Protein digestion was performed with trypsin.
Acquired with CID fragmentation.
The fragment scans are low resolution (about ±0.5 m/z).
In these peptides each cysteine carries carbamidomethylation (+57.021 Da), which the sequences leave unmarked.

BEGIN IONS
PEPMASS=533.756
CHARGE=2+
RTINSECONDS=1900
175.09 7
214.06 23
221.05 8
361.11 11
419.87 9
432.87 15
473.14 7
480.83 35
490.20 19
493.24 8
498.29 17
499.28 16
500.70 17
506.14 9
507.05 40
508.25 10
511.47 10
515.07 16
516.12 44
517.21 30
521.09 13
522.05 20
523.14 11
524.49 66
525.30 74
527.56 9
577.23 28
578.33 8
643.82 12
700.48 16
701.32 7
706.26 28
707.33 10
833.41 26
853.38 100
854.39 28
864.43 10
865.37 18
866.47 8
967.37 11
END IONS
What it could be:
1. VNFESDEVK [very high]
Bonds covered: 3 of 8 | Precursor neutral mass: 1065.497 Da
Peak annotations: 214.06 = b2 | 361.11 = b3 | 490.20 = y4 or b4 | 524.49 = precursor-H2O++ | 577.23 = y5 or b5 | 706.26 = y6 | 707.33 = y6 M+1 | 853.38 = y7 | 854.39 = y7 M+1 | 967.37 = y8